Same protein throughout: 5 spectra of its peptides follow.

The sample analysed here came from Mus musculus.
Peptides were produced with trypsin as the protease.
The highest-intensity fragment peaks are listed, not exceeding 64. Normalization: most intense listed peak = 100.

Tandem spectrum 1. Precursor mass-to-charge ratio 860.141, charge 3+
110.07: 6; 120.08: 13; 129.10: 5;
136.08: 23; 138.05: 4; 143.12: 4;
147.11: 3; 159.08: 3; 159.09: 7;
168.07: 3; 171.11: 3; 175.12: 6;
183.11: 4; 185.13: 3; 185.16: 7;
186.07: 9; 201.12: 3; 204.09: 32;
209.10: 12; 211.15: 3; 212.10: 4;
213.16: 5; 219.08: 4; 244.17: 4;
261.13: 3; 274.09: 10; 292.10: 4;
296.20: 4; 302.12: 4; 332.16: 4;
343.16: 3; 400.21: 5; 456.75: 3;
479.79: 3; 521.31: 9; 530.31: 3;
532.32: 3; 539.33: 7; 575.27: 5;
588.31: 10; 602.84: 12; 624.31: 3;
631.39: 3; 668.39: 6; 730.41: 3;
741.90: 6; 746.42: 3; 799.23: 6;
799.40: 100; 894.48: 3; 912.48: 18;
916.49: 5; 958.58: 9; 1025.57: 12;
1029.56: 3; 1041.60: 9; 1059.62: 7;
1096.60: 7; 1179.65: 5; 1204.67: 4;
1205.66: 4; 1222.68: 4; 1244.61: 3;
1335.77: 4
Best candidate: AHPLLVDIVTYLM(ox)ALIPNPSTQR (0.99)
Peak identities:
* 110.07 = Imm-H
* 136.08 = Imm-Y
* 175.12 = y(1)
* 183.11 = internal-VT-H2O
* 185.13 = internal-AL
* 185.16 = internal-LV-CO
* 201.12 = internal-VT
* 209.10 = b(2)
* 211.15 = internal-PL
* 212.10 = internal-PN
* 213.16 = internal-LV
* 219.08 = internal-M(ox)A
* 261.13 = internal-LM(ox)
* 332.16 = internal-LM(ox)A
* 400.21 = y(7)^2+
* 456.75 = y(8)^2+
* 479.79 = b(9)^2+
* 521.31 = b(10)-H2O^2+
* 530.31 = b(10)^2+
* 532.32 = b(5)
* 588.31 = y(5)
* 602.84 = b(11)-H2O^2+
* 631.39 = b(6)
* 668.39 = b(12)^2+
* 741.90 = b(13)^2+
* 746.42 = b(7)
* 799.40 = y(7)
* 894.48 = y(8)-H2O
* 912.48 = y(8)
* 958.58 = b(9)
* 1025.57 = y(9)
* 1041.60 = b(10)-H2O
* 1059.62 = b(10)
* 1096.60 = y(10)
* 1204.67 = b(11)-H2O
* 1222.68 = b(11)
* 1335.77 = b(12)

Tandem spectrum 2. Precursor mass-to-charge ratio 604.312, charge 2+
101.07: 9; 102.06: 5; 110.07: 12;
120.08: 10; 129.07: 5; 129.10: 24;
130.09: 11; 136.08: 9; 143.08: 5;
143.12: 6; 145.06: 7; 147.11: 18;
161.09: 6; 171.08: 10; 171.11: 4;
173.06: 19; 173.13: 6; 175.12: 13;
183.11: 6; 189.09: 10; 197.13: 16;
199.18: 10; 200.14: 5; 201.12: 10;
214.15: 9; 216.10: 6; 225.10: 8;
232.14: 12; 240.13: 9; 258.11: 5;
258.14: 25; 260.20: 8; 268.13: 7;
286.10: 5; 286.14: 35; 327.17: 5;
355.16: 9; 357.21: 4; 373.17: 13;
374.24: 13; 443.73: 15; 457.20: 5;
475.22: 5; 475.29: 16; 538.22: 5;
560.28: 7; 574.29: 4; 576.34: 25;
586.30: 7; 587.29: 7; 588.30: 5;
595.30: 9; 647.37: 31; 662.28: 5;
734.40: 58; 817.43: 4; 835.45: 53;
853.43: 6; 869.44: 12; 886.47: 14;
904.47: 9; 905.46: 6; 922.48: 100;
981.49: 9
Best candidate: DGLSTSATTNLK (0.99)
Peak identities:
* 129.10 = y(1)-H2O
* 130.09 = y(1)-NH3
* 143.12 = internal-GL-CO
* 145.06 = a(2)
* 147.11 = y(1)
* 161.09 = internal-ST-CO
* 171.08 = internal-ST-H2O
* 171.11 = internal-GL
* 173.06 = b(2)
* 173.13 = internal-LS-CO
* 183.11 = internal-LS-H2O
* 189.09 = internal-ST
* 201.12 = internal-LS
* 216.10 = internal-TN
* 258.14 = a(3)
* 260.20 = y(2)
* 268.13 = b(3)-H2O
* 286.14 = b(3)
* 355.16 = b(4)-H2O
* 357.21 = y(3)-NH3
* 373.17 = b(4)
* 374.24 = y(3)
* 475.29 = y(4)
* 576.34 = y(5)
* 647.37 = y(6)
* 734.40 = y(7)
* 817.43 = y(8)-H2O
* 835.45 = y(8)
* 904.47 = y(9)-H2O
* 905.46 = y(9)-NH3
* 922.48 = y(9)

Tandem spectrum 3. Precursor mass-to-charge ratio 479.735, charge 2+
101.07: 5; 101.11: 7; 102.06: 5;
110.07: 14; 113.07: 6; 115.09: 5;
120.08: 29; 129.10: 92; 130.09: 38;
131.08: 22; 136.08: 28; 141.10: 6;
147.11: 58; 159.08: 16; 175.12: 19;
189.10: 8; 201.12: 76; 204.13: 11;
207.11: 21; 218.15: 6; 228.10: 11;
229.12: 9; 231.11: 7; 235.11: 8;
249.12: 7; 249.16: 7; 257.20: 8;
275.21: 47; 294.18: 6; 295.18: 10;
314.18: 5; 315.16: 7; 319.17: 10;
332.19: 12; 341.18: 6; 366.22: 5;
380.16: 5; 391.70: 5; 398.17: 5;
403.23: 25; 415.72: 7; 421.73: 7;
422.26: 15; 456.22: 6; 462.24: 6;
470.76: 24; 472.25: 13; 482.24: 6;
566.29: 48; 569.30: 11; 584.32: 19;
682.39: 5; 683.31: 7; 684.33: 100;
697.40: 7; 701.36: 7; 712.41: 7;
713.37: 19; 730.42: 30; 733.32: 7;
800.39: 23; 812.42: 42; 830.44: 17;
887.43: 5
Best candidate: ASSFYAQGK (0.99)
Peak identities:
* 101.07 = Imm-Q
* 101.11 = Imm-K
* 120.08 = Imm-F
* 129.10 = y(1)-H2O
* 130.09 = y(1)-NH3
* 131.08 = a(2)
* 136.08 = Imm-Y
* 147.11 = y(1)
* 159.08 = b(2)
* 204.13 = y(2)
* 228.10 = b(3)-H2O
* 314.18 = y(3)-H2O
* 315.16 = y(3)-NH3
* 332.19 = y(3)
* 380.16 = internal-SFY-H2O
* 391.70 = y(7)-H2O^2+
* 398.17 = internal-SFY
* 403.23 = y(4)
* 566.29 = y(5)
* 800.39 = y(7)
* 887.43 = y(8)

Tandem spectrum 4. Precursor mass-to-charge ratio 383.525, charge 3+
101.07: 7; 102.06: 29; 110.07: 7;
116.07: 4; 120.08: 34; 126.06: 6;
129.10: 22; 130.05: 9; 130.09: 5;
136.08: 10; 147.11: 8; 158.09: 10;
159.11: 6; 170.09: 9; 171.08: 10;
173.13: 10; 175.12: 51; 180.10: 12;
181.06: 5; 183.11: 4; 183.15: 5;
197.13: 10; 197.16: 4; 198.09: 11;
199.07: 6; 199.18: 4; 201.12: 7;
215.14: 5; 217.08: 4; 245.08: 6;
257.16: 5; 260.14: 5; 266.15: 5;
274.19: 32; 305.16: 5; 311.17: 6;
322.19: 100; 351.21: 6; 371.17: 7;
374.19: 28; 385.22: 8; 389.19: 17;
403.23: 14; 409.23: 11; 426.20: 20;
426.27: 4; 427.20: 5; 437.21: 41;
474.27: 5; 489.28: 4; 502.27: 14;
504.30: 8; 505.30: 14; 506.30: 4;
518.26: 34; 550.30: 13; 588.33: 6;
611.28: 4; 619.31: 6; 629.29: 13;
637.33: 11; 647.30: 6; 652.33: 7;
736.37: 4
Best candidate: KMELEDEVR (0.99)
Peak identities:
* 102.06 = Imm-E
* 158.09 = y(1)-NH3
* 175.12 = y(1)
* 257.16 = y(2)-NH3
* 260.14 = b(2)
* 274.19 = y(2)
* 371.17 = b(3)-H2O
* 385.22 = y(3)-H2O
* 389.19 = b(3)
* 403.23 = y(3)
* 474.27 = a(4)
* 502.27 = b(4)
* 518.26 = y(4)
* 629.29 = y(5)-H2O
* 647.30 = y(5)

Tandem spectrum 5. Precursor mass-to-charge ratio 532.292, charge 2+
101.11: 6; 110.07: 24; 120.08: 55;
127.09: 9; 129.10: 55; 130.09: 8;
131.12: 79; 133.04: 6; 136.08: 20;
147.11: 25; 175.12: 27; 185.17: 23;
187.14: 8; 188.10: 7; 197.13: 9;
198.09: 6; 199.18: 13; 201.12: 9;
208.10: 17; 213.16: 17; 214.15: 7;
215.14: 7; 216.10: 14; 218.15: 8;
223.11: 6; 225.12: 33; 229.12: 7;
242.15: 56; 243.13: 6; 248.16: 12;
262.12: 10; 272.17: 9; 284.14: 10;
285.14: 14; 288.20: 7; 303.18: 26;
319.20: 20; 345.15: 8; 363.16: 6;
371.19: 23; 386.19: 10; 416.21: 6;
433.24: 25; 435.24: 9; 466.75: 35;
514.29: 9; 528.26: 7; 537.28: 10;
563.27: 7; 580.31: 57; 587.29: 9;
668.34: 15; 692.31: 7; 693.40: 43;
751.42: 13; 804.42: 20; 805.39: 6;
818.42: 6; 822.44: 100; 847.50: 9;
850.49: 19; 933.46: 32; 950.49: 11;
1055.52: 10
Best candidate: LQEIFNTAK (0.99)
Peak identities:
* 101.11 = Imm-K
* 120.08 = Imm-F
* 129.10 = y(1)-H2O
* 130.09 = y(1)-NH3
* 147.11 = y(1)
* 188.10 = internal-NT-CO
* 198.09 = internal-NT-H2O
* 201.12 = y(2)-NH3
* 214.15 = a(2)
* 215.14 = internal-EI-CO
* 216.10 = internal-NT
* 218.15 = y(2)
* 225.12 = b(2)-NH3
* 242.15 = b(2)
* 243.13 = internal-EI
* 262.12 = internal-FN
* 319.20 = y(3)
* 345.15 = internal-FNT-H2O
* 363.16 = internal-FNT
* 371.19 = b(3)
* 433.24 = y(4)
* 466.75 = y(8)-H2O^2+
* 580.31 = y(5)
* 693.40 = y(6)
* 804.42 = y(7)-H2O
* 822.44 = y(7)
* 933.46 = y(8)-NH3
* 950.49 = y(8)

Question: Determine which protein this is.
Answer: Apolipoprotein B-100 (Apob, E9Q414).